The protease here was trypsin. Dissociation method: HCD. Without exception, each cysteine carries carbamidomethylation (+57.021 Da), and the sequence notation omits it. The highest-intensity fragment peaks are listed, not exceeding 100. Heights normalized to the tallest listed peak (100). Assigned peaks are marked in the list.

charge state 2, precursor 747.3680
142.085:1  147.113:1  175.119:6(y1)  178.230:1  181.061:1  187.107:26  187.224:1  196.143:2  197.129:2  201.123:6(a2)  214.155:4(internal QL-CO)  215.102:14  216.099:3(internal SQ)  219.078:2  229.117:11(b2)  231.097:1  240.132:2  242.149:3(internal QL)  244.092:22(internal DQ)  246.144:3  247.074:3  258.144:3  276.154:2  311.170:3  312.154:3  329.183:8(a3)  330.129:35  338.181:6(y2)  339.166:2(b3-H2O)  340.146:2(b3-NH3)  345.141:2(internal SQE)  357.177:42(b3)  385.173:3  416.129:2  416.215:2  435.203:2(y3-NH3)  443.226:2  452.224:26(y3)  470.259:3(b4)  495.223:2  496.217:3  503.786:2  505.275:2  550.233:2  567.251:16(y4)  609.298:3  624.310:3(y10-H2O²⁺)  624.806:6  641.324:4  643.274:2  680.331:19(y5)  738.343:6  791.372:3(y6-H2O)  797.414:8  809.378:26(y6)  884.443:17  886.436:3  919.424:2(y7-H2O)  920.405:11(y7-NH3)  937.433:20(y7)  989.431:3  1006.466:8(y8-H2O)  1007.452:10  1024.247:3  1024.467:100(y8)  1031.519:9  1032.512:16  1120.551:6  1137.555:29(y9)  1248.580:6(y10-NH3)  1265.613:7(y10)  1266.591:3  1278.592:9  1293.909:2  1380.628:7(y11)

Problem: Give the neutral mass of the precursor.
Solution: In daltons, 1492.721, from (m/z − 1.00728) × 2.

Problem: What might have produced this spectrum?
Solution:
1. IDQLSQELDNYR (prob. 0.99)

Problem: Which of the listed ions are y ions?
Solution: y1, y2, y3, y4, y5, y6, y7, y8, y9, y10 and y11.

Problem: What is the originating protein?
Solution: Uncharacterized protein (B9G79_14770, A0A1Z3NBB9, Bdellovibrio bacteriovorus), residues 392 to 403; number of other genes with the same peptide: 3.